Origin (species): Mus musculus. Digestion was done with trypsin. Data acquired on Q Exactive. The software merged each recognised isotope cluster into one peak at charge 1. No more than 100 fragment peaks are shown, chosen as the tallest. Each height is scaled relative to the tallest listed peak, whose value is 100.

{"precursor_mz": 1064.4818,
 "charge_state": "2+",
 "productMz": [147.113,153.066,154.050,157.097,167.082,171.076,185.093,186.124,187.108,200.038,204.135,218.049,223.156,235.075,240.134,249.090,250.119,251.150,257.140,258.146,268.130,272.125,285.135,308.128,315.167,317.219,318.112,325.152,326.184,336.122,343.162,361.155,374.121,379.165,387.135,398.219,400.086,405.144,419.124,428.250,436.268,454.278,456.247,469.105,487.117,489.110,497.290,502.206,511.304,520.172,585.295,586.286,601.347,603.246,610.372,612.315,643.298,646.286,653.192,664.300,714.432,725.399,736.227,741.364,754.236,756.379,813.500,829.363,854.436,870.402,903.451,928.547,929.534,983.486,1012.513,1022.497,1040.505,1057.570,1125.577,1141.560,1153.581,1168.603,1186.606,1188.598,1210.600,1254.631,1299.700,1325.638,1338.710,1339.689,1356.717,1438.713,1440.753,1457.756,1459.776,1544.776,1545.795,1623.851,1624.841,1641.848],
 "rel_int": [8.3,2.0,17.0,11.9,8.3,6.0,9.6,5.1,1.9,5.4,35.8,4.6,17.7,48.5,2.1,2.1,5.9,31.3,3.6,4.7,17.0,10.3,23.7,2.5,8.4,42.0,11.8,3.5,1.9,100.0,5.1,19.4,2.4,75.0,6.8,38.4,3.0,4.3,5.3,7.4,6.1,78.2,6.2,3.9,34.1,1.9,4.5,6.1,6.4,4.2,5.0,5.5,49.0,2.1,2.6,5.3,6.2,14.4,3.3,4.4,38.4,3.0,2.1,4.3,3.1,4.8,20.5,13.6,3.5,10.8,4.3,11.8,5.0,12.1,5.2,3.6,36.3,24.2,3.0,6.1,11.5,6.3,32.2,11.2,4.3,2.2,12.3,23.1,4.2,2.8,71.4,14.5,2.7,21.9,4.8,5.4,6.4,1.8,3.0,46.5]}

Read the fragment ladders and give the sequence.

Precursor m/z 1064.4818, charge 2+, neutral mass 2126.949 Da.

The y series is read from the C-terminus and starts from water plus a proton (19.018):
y1 147.113: +128.095 = K
y2 204.135: +57.022 = G
y3 317.219: +113.084 = L/I
y4 454.278: +137.059 = H
y5 601.347: +147.069 = F
y6 714.432: +113.085 = L/I
y7 813.500: +99.068 = V
y9 1057.570: +244.070 = a mass that would fit D + E, or M(+15.99) + P
y10 1186.606: +129.036 = E
y11 1299.700: +113.094 = L/I
y12 1356.717: +57.017 = G
y13 1457.756: +101.039 = T
y15 1641.848: +184.092 = a mass that would fit P + S
Subtract the last y ion from the whole peptide (MH+): 486.11 = residues left unassigned

b ions, from the N-terminus, starting at a proton (1.007):
b2 235.075: +234.068 = a mass that would fit M(+15.99) + S
b3 336.122: +101.047 = T
b4 487.117: +150.995 = C(+47.98)

Putting the steps together: <gap 234.068>TC(+47.98)<gap 184.092>TGLE<gap 244.070>VLFHLGK. This is not a full sequence. L stands for leucine or isoleucine, which have the same mass.

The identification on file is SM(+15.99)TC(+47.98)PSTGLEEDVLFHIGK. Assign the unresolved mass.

SM(+15.99) accounts for the 234.068 gap (calc. 234.067).
PS accounts for the 184.092 gap (calc. 184.085).
ED accounts for the 244.070 gap (calc. 244.070).
The whole peptide comes to 2126.950 Da, against 2126.949 measured.

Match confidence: high, 90%
Fragment assignments:
147.11,y1
157.10,int. PS-CO
167.08,int. PS-H2O
171.08,b2-CH4SO
185.09,int. PS
186.12,y2-H2O
187.11,y2-NH3
204.14,y2
223.16,int. HI-CO
235.08,b2
249.09,int. M(+15.99)T
251.15,int. HI
257.14,int. FH-CO
272.13,b3-CH4SO
285.14,int. FH
308.13,a3
317.22,y3
318.11,b3-H2O
336.12,b3
343.16,int. PSTG
374.12,int. EED
398.22,int. LFH
400.09,int. M(+15.99)TC(+47.98)
436.27,y4-H2O
454.28,y4
456.25,int. PSTGL
469.11,b4-H2O
487.12,b4
497.29,int. VLFH
511.30,int. LFHI
520.17,b5-CH4SO
585.30,y10-NH3 2+
601.35,y5
653.19,b6-H2O
714.43,y6
754.24,b7-H2O
813.50,y7
1057.57,y9
1168.60,y10-H2O
1186.61,y10
1299.70,y11
1338.71,y12-H2O
1339.69,y12-NH3
1356.72,y12
1457.76,y13
1623.85,y15-H2O
1624.84,y15-H2O 13C
1641.85,y15